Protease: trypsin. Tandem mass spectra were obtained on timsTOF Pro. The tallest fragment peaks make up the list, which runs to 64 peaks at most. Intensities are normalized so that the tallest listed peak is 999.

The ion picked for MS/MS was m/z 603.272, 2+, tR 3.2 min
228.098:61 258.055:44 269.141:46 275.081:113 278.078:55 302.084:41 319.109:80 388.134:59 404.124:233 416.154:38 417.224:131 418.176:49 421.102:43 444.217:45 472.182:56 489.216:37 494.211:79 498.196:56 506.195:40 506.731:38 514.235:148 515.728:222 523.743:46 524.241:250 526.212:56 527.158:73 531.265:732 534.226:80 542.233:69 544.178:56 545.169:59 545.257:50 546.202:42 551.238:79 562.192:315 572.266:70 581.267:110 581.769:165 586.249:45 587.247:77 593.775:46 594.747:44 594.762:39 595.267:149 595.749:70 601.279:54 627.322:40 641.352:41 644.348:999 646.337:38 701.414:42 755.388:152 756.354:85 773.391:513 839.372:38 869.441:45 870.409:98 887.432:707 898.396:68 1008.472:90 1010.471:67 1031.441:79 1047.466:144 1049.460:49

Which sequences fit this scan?
SAC[Carbamidomethyl]NEINNQR (prob. 99%)

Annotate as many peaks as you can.
- internal-C[Carbamidomethyl]N, 275.081
- b(3), 319.109
- internal-C[Carbamidomethyl]NE, 404.124
- y(3), 417.224
- y(7)^2, 444.217
- y(4)-NH3, 514.235
- y(8)-NH3^2, 515.728
- y(8)^2, 524.241
- y(4), 531.265
- b(5)-H2O, 544.178
- b(5)-NH3, 545.169
- y(9)-NH3^2, 551.238
- b(5), 562.192
- precursor-NH3^2, 594.762
- y(5)-NH3, 627.322
- y(5), 644.348
- y(6)-H2O, 755.388
- y(6)-NH3, 756.354
- y(6), 773.391
- y(7)-NH3, 870.409
- y(7), 887.432
- b(9), 1031.441
- y(8), 1047.466

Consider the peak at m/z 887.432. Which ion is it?
m/z 887.432 is due to y(7), that is, the last 7 residues (NEINNQR), charge 1+.

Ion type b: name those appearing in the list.
b3, b5 and b9.

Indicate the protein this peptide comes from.
Tetratricopeptide repeat protein 21A/21B fourth ARM domain-containing protein (IZO911_LOCUS29819, A0A814XZI7, Adineta steineri), residues 69 to 78; the same sequence is also encoded elsewhere (other genes: 4).